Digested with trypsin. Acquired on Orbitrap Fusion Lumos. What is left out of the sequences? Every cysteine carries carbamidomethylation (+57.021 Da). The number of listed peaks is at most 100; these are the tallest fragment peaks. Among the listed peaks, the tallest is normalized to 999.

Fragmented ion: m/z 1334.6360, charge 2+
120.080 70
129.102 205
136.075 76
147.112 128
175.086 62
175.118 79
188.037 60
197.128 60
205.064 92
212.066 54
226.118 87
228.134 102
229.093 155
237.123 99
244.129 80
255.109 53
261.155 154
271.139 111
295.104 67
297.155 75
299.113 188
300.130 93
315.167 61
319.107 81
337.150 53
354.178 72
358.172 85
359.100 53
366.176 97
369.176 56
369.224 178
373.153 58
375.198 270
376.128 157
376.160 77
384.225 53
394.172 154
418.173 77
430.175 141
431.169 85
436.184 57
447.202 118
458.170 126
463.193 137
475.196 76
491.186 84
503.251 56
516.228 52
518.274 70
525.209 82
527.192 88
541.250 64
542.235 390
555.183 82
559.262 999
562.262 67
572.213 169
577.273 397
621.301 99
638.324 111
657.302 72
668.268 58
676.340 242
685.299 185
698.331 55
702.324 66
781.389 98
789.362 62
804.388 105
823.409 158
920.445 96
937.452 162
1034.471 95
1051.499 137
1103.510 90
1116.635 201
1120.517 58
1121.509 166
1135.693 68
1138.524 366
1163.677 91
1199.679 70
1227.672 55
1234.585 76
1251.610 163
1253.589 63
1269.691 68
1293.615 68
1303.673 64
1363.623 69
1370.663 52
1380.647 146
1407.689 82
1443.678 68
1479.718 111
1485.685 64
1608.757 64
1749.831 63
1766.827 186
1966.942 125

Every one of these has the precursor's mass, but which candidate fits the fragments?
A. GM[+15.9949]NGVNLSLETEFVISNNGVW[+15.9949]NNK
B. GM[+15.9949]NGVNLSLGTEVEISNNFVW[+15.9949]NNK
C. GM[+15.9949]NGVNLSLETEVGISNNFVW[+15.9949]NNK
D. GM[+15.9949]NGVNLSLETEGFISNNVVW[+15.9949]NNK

B, that is, GM[+15.9949]NGVNLSLGTEVEISNNFVW[+15.9949]NNK. Totals of matched b and y ions: 14 for A, 21 for B, 19 for C and 14 for D.

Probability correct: 90%
Annotated peaks: imm. F 120.080, y1-H2O 129.102, y1 147.112, b2 205.064, NL internal 228.134, NN internal 229.093, y2-NH3 244.129, b3-CH4SO 255.109, y2 261.155, NGV internal 271.139, NLS-H2O internal 297.155, NLS internal 315.167, b3 319.107, y3-NH3 358.172, b4-NH3 359.100, y3 375.198, b4 376.128, NNF internal 376.160, GVNL internal 384.225, M[+15.9949]NGV internal 418.173, W[+15.9949]NN internal 431.169, a5 447.202, b5-NH3 458.170, SNNF internal 463.193, b5 475.196, y4-H2O 559.262, b6-NH3 572.213, y4 577.273, b7-CH4SO 638.324, y5 676.340, b7-NH3 685.299, b7 702.324, b8 789.362, y6 823.409, y7 937.452, y8-NH3 1034.471, y8 1051.499, y9-H2O 1120.517, y9-NH3 1121.509, y9 1138.524, y10-NH3 1234.585, y10 1251.610, y11-NH3 1363.623, y11 1380.647, y12 1479.718, y13 1608.757, y15 1766.827, y17 1966.942